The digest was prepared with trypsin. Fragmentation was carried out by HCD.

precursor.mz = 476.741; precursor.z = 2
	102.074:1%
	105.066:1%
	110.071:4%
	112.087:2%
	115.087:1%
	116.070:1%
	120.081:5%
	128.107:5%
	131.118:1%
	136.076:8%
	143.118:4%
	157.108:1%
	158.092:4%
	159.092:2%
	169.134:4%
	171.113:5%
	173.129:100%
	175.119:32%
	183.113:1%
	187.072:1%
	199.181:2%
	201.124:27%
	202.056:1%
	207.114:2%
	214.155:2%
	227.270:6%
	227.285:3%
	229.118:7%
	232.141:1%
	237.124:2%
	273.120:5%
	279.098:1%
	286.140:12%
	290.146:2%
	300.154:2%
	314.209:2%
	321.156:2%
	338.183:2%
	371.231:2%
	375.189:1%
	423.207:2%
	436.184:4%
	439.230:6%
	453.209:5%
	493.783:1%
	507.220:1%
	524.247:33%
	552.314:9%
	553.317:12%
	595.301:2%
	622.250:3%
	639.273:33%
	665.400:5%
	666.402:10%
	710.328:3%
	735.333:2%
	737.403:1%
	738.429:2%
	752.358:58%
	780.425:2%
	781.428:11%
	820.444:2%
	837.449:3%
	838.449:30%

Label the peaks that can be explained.
immonium R-NH3 = 112.087; immonium Y = 136.076; y1-H2O = 157.108; y1-NH3 = 158.092; a2 = 173.129; y1 = 175.119; b2-H2O = 183.113; internal DA = 187.072; b2 = 201.124; internal LD = 229.118; y2-NH3 = 273.120; internal YD = 279.098; y2 = 290.146; internal LDA = 300.154; b3 = 314.209; y3-NH3 = 436.184; y3 = 453.209; y4-NH3 = 507.220; y4 = 524.247; y5-NH3 = 622.250; y5 = 639.273; y6-NH3 = 735.333; y6 = 752.358

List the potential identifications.
  SILDAYDR (very strong)